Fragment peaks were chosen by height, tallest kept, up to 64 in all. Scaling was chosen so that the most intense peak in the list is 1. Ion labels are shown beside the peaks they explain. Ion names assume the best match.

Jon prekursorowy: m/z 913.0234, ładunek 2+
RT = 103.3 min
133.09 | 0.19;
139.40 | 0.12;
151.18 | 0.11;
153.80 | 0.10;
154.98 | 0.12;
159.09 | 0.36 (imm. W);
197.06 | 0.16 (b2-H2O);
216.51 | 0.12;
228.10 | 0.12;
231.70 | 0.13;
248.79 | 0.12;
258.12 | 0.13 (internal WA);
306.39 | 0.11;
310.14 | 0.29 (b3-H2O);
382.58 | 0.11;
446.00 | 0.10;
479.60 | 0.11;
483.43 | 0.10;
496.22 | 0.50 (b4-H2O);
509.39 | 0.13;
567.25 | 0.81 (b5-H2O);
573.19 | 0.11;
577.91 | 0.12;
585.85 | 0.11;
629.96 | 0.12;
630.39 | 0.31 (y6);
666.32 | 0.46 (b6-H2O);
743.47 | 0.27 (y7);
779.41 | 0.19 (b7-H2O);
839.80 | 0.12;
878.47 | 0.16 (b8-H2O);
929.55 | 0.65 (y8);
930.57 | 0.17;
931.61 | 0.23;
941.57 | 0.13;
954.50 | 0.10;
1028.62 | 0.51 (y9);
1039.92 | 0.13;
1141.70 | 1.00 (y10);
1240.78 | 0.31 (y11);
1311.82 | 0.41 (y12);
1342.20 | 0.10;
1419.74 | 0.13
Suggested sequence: [Acetyl]-DGLWAVLVWLSIIAAR
Match confidence: 90%
Molecular formula: C88H137N21O21 | Calculated monoisotopic mass: 1824.0298 Da | Mass error: +1.3 ppm | Protein: Phosphoglucomutase-like protein 5 (PGM5, Q15124) | Position in protein: 395-410 | Protein's organism: Homo sapiens | Order not fixed by the main ion series: D1-W4, S11-R16

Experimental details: The material is from Homo sapiens. The proteins underwent trypsin digestion. The technique used to fragment the peptides was HCD.